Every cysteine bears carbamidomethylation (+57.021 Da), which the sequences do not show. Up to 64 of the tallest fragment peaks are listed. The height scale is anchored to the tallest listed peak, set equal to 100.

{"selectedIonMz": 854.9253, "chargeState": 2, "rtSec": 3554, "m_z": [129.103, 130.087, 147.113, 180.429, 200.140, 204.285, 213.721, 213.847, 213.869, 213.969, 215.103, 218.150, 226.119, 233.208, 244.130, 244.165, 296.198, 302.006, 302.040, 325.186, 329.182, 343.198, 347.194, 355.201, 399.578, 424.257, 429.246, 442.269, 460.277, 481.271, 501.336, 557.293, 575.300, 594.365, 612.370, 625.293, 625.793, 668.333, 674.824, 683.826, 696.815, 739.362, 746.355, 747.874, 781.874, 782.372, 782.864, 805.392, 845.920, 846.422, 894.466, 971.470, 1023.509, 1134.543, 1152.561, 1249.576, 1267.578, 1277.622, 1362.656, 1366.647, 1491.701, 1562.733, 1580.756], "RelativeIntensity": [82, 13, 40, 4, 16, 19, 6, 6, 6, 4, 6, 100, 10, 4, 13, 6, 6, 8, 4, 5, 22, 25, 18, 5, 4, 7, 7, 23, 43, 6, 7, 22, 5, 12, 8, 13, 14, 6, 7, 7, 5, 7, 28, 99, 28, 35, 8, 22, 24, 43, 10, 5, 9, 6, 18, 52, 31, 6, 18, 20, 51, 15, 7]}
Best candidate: VDKVDEERYDIEAK
Match confidence: 99%
Mods: none
Formula: C73H117N19O28
Backbone bonds with an ion: 13 of 13
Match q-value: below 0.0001
Protein match: Troponin I, cardiac muscle (TNNI3, P19429)
Position in protein: 104-117
Neutral mass: 1707.836 Da
Stretches of unproven order: none
Fragment assignments: y1 (147.11), y2 (218.15), y3 (347.19), y4 (460.28), y5 (575.30), y7 (894.47), y8 (1023.51), y9 (1152.56), y10 (1267.58), y11 (1366.65), y11^2+ (683.83), y12^2+ (747.87), y13^2+ (805.39), b2 (215.10), b3 (343.20), b4 (442.27), b5 (557.29), b8 (971.47), b9 (1134.54), b10 (1249.58), b10^2+ (625.29), b11 (1362.66), b12 (1491.70), b12^2+ (746.36), b13 (1562.73), b13^2+ (781.87), y1-18 (129.10), y1-17 (130.09), y2-18 (200.14), y3-18 (329.18), y10-17^2+ (625.79), y11-18^2+ (674.82), y12-17^2+ (739.36), b3-18 (325.19), b4-18 (424.26), b6-18 (668.33), precursor-18^2+ (845.92), precursor-17^2+ (846.42), internal DK (244.13), b13^2+ iso1 (782.37)

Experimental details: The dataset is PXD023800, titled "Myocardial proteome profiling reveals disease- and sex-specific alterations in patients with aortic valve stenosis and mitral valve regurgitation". The sample originates from Homo sapiens. The proteins underwent trypsin digestion. Frag. method: HCD.